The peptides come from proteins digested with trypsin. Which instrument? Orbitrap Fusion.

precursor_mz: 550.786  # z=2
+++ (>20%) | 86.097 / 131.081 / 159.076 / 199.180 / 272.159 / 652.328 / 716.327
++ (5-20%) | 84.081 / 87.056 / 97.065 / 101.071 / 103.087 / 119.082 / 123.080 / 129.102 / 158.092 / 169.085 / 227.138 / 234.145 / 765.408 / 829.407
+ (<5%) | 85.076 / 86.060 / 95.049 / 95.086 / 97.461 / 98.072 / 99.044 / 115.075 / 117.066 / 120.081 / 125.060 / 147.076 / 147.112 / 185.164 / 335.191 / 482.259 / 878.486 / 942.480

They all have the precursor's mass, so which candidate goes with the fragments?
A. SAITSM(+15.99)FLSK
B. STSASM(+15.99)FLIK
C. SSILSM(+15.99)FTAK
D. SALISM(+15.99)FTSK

The answer is D. Matched fragment ions of the b and y series: 6 for A, 1 for B, 1 for C and 8 for D.

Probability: 0.99
Annotated peaks:
m/z 86.097: imm(L/I)
m/z 716.327: y6
m/z 652.328: y6-CH4SO
m/z 131.081: a2
m/z 159.076: b2
m/z 272.159: b3
m/z 829.407: y7
m/z 765.408: y7-CH4SO
m/z 234.145: y2
m/z 129.102: y1-H2O
m/z 84.081: imm(K-NH3)
m/z 335.191: y3
m/z 120.081: imm(F)
m/z 147.112: y1
m/z 482.259: y4